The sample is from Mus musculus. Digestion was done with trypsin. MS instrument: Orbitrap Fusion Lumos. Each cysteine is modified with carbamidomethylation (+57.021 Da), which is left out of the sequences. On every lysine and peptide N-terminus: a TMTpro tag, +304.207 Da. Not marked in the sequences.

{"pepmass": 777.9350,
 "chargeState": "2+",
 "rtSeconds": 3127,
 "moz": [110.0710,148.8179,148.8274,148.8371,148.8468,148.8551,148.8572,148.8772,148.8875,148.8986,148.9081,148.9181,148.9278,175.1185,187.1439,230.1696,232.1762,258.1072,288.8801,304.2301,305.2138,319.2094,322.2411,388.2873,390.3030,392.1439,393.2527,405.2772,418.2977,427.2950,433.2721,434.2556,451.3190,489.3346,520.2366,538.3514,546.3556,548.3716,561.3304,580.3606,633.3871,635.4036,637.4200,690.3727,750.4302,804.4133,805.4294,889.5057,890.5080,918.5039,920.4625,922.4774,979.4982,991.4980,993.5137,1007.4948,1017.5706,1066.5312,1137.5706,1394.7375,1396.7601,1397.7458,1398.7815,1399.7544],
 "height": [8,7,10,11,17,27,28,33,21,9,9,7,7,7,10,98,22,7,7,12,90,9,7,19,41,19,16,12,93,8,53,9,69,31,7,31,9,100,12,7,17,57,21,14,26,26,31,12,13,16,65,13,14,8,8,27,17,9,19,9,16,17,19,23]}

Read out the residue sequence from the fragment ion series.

The precursor is at m/z 777.9350, its charge is 2+, and its neutral mass is 1553.855 Da.

Series: y; read from: C-terminus; start: water plus a proton (19.018):
y1 451.3190: +432.3012 = K(+304.21)
y2 548.3716: +97.0526 = P
y3 635.4036: +87.0320 = S
y4 750.4302: +115.0266 = D
y6 922.4774: +172.0472 = a gap that may be D + G (this step gives no order)
y8 1066.5312: +144.0538 = a gap that may be G + S (this step gives no order)
y9 1137.5706: +71.0394 = A
Interval from the last y ion to the full peptide (MH+): 417.29 = L/I with the terminal +304.21

Here is the b series, read from the N-terminus and starting from a proton (1.007):
b1 418.2977: +417.2904 = L/I with the terminal +304.21
b2 489.3346: +71.0369 = A
b3 546.3556: +57.0210 = G
b4 633.3871: +87.0315 = S
b6 805.4294: +172.0423 = a gap that may be D + G (this step gives no order)
b7 920.4625: +115.0331 = D
b8 1007.4948: +87.0323 = S
How far from the last b ion to MH+ minus water? 529.36 = a gap that may be K(+304.21) + P (this step gives no order)

Putting the steps together: LAGS[172.0423 Da]DSPK. This is not a full sequence. L is written for L/I.

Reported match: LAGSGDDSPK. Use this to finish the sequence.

The gap of 172.0423 is GD, calculated 172.048.
Its calculated mass is 1553.855 Da, and the precursor gives 1553.855.

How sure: 0.99
Ions assigned: y1 (451.3190) | y2 (548.3716) | y3 (635.4036) | y4 (750.4302) | y6 (922.4774) | y8 (1066.5312) | y9 (1137.5706) | b1 (418.2977) | b2 (489.3346) | b3 (546.3556) | b4 (633.3871) | b6 (805.4294) | b7 (920.4625) | b8 (1007.4948) | y7-H2O (991.4980) | a1 (390.3030) | a8 (979.4982) | tag ion (305.2138)